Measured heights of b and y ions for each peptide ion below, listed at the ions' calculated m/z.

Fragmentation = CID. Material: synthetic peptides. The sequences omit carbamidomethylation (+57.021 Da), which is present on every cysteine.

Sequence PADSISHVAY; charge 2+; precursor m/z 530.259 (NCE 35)
169.097	4	b2
182.081	11	y1
253.118	12	y2
284.124	12	b3
352.187	2	y3
354.669	38	b7²⁺
371.156	4	b4
404.203	66	b8²⁺
439.722	100	b9²⁺
484.240	4	b5
489.246	5	y4
571.272	3	b6
576.278	14	y5
689.362	3	y6
708.331	18	b7
776.394	6	y7
807.400	23	b8
878.437	21	b9
891.421	17	y8
962.458	6	y9

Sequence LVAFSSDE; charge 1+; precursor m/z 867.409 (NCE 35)
263.087	5	y2
284.197	6	b3
350.119	6	y3
431.265	21	b4
437.151	35	y4
518.297	22	b5
584.220	77	y5
605.329	23	b6
655.257	100	y6
720.356	91	b7
754.325	2	y7

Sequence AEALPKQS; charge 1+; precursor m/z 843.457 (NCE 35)
272.124	1	b3
362.203	3	y3
385.208	1	b4
459.256	100	y4
482.261	1	b5
572.340	7	y5
610.356	4	b6
643.377	21	y6
738.414	48	b7

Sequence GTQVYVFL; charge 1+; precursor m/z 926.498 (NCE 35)
386.203	3	b4
541.302	4	y4
549.267	17	b5
640.370	2	y5
648.335	100	b6
768.429	2	y6
795.404	92	b7

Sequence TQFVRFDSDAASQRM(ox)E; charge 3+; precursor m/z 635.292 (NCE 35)
230.114	10	b2
295.096	2	y2
333.647	5	y5²⁺
369.166	6	y6²⁺
377.182	3	b3
404.685	2	y7²⁺
447.727	2	b7²⁺
451.197	11	y3
462.198	1	y8²⁺
491.243	2	b8²⁺
505.714	2	y9²⁺
548.757	13	b9²⁺
579.255	15	y4
584.275	18	b10²⁺
619.794	16	b11²⁺
663.310	6	b12²⁺
666.288	45	y5
714.812	6	y12²⁺
727.339	8	b13²⁺
737.325	19	y6
764.346	12	y13²⁺
805.390	15	b14²⁺
808.362	5	y7
837.881	100	y14²⁺
878.907	15	b15²⁺
894.447	3	b7
923.389	2	y8
981.479	2	b8
1010.421	2	y9
1096.506	4	b9
1167.543	4	b10
1238.580	3	b11

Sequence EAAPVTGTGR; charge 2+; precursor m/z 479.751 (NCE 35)
201.087	4	b2
232.140	8	y2
272.124	13	b3
333.188	6	y3
344.193	100	y7²⁺
379.711	21	y8²⁺
390.210	36	y4
468.245	2	b5
491.257	64	y5
569.293	2	b6
590.326	6	y6
687.378	49	y7
758.416	5	y8

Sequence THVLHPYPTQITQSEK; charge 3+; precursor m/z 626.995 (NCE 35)
239.114	15	b2
276.155	1	y2
294.666	2	b5²⁺
296.650	8	y5²⁺
338.182	10	b3
343.193	8	b6²⁺
353.193	1	y6²⁺
363.187	3	y3
424.724	43	b7²⁺
451.266	6	b4
473.251	4	b8²⁺
491.246	3	y4
516.272	69	y9²⁺
523.775	6	b9²⁺
587.804	10	b10²⁺
588.325	59	b5
592.294	100	y5
597.804	5	y10²⁺
644.346	22	b11²⁺
646.330	31	y11²⁺
685.378	4	b6
694.870	3	b12²⁺
705.378	19	y6
714.859	5	y12²⁺
758.899	4	b13²⁺
771.402	17	y13²⁺
802.415	8	b14²⁺
820.936	91	y14²⁺
833.436	14	y7
848.441	49	b7
866.936	4	b15²⁺
889.465	2	y15²⁺
934.484	7	y8
945.494	2	b8
1031.537	87	y9
1046.542	1	b9
1194.600	1	y10
1291.653	7	y11

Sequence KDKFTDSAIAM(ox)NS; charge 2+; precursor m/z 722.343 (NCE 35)
220.093	4	y2
244.129	4	b2
367.128	13	y3
368.187	4	b6²⁺
372.224	6	b3
438.165	28	y4
447.222	1	b8²⁺
503.764	1	b9²⁺
519.293	6	b4
539.282	4	b10²⁺
551.249	10	y5
612.800	29	b11²⁺
620.340	12	b5
622.286	10	y6
658.295	7	y12²⁺
669.822	75	b12²⁺
709.319	25	y7
735.367	51	b6
822.399	13	b7
824.345	6	y8
893.436	28	b8
925.393	9	y9
1006.520	100	b9
1072.462	6	y10
1077.557	41	b10
1200.557	7	y11
1224.593	12	b11
1315.583	10	y12

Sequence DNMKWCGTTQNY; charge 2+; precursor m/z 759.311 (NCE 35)
230.077	11	b2
296.124	19	y2
361.118	15	b3
424.183	11	y3
489.213	17	b4
497.199	2	b8²⁺
525.230	37	y4
547.723	2	b9²⁺
579.256	4	y9²⁺
611.753	13	b10²⁺
626.278	12	y5
644.776	22	y10²⁺
668.774	71	b11²⁺
675.292	41	b5
683.299	59	y6
701.798	23	y11²⁺
835.323	100	b6
843.330	46	y7
892.344	16	b7
993.392	61	b8
1029.409	54	y8
1094.439	24	b9
1157.504	24	y9
1222.498	38	b10
1288.545	6	y10
1336.541	2	b11

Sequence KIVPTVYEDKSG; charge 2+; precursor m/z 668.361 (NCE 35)
242.186	2	b2
291.166	4	y3
341.255	32	b3
406.193	6	y4
438.307	1	b4
498.238	3	y9²⁺
535.236	3	y5
539.355	3	b5
547.772	6	y10²⁺
587.329	3	b10²⁺
630.845	17	b11²⁺
638.424	19	b6
698.299	17	y6
797.368	3	y7
801.487	9	b7
898.415	3	y8
930.529	15	b8
995.468	100	y9
1045.556	19	b9
1094.536	29	y10
1173.651	9	b10
1207.620	16	y11

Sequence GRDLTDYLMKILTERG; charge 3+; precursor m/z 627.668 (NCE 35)
232.140	5	y2
272.148	2	b5²⁺
288.161	2	y5²⁺
329.157	2	b3
329.661	1	b6²⁺
361.183	7	y3
408.751	12	y7²⁺
411.193	8	b7²⁺
442.241	3	b4
462.231	34	y4
467.735	8	b8²⁺
474.271	5	y8²⁺
530.813	10	y9²⁺
533.255	15	b9²⁺
543.289	10	b5
575.315	93	y5
597.303	16	b10²⁺
612.344	100	y10²⁺
653.845	40	b11²⁺
658.315	54	b6
688.399	93	y6
710.387	15	b12²⁺
720.382	5	y12²⁺
760.911	5	b13²⁺
776.924	9	y13²⁺
816.494	34	y7
821.379	25	b7
825.432	7	b14²⁺
834.437	10	y14²⁺
903.483	2	b15²⁺
912.488	6	y15²⁺
934.463	41	b8
947.534	9	y8
1060.618	1	y9
1065.503	49	b9
1193.598	11	b10